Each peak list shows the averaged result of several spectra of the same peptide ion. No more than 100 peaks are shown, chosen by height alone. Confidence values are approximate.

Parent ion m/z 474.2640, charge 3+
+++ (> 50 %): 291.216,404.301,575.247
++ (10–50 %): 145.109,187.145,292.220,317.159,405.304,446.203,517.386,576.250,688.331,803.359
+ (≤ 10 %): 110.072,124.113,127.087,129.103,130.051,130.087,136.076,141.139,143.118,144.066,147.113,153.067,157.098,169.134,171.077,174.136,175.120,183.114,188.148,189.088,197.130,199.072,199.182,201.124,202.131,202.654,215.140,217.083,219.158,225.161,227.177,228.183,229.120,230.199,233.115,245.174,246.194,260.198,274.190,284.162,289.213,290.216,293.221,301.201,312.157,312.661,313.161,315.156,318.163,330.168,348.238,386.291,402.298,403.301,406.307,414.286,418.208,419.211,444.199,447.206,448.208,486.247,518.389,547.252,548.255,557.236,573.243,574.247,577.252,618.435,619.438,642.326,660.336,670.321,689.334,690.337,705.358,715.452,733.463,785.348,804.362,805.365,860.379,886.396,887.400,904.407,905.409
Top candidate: [iTRAQ4plex]-GDEELDTLIK[iTRAQ4plex] (confidence 99%)
Mods: an iTRAQ 4-plex tag on the N-terminus and an iTRAQ 4-plex tag on K10 | Formula: C56[13C]6H105N13[15N]2O22 | Monoisotopic mass: 1419.7701 Da | Matched intensity: 87% | Cleavages seen: 9 of 9
Annotated peaks: whole tag (145.109), a1 (174.136), TL-CO internal (187.145), TL-CO internal M+1 (188.148), DT-CO internal (189.088), TL-H2O internal (197.130), DT-H2O internal (199.072), LI-CO internal (199.182), LD-CO internal (201.124), b1 (202.131), y2^2+ (202.654), TL internal (215.140), DT internal (217.083), LI internal (227.177), LD internal (229.120), y1-NH3 (274.190), y1 (291.216), y1 M+1 (292.220), y1 M+2 (293.221), LDT-H2O internal (312.157), LDT-H2O internal M+1 (313.161), b2 (317.159), b2 M+1 (318.163), LDT internal (330.168), y2-H2O (386.291), y2 (404.301), y2 M+1 (405.304), y2 M+2 (406.307), a3 (418.208), a3 M+1 (419.211), b3 (446.203), b3 M+1 (447.206), b3 M+2 (448.208), y3 (517.386), y3 M+1 (518.389), a4 (547.252), a4 M+1 (548.255), b4-H2O (557.236), b4 (575.247), b4 M+1 (576.250), b4 M+2 (577.252), y4 (618.435), y4 M+1 (619.438), a5 (660.336), b5-H2O (670.321), b5 (688.331), b5 M+1 (689.334), b5 M+2 (690.337), y5-H2O (715.452), y5 (733.463), b6-H2O (785.348), b6 (803.359), b6 M+1 (804.362), b6 M+2 (805.365), b7-H2O (886.396), b7-H2O M+1 (887.400), b7 (904.407), b7 M+1 (905.409)

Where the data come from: The sample was prepared from Plasmodium falciparum. Fragmentation was carried out by HCD.